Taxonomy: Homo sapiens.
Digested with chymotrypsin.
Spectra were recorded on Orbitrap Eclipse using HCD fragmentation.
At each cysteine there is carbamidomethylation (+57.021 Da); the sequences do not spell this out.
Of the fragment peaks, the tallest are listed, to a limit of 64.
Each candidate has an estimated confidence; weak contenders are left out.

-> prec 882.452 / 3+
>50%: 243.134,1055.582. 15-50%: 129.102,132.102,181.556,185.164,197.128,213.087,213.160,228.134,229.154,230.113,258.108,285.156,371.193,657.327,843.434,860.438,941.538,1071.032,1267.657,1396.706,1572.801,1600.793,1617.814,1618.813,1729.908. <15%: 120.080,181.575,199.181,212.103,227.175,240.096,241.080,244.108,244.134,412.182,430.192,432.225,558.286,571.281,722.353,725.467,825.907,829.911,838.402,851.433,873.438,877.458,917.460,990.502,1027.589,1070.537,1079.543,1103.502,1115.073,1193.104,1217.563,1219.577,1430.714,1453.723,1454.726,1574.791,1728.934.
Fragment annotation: 132.102 is y1, 917.460 is y9, 213.160 is b2, 725.467 is b7, 941.538 is b9, 1055.582 is b10, 1267.657 is b12, 1396.706 is b13, 1453.723 is b14, 1600.793 is b15, 1079.543 is b21++, 1193.104 is b23++, 243.134 is y2-H2O, 371.193 is y3-H2O, 1070.537 is b21-H2O++, 1071.032 is b21-NH3++, 185.164 is a2, 1027.589 is a10, 1572.801 is a15, 212.103 is internal-NP, 213.087 is internal-PD, 228.134 is internal-VQ, 230.113 is internal-QE-CO, 240.096 is internal-QE-H2O, 258.108 is internal-QE, 430.192 is internal-PSSGT, 120.080 is imm(F), 1454.726 is b14 isotope
Best hit: VIAARITSENPDEGFKPSSGTVQEL [99%]
Mods: none | Molecular formula: C114H185N31O41 | Theoretical neutral mass: 2644.3344 Da | Matched intensity: 57% | Cleavages seen: 12 of 24 | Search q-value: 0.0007 | Precursor neutral mass: 2644.334 Da | Termini: one end was not made by the enzyme | Stretches of unproven order: V1-I2, A3-T7, S8-E9, P11-D12, P17-T21, V22-Q23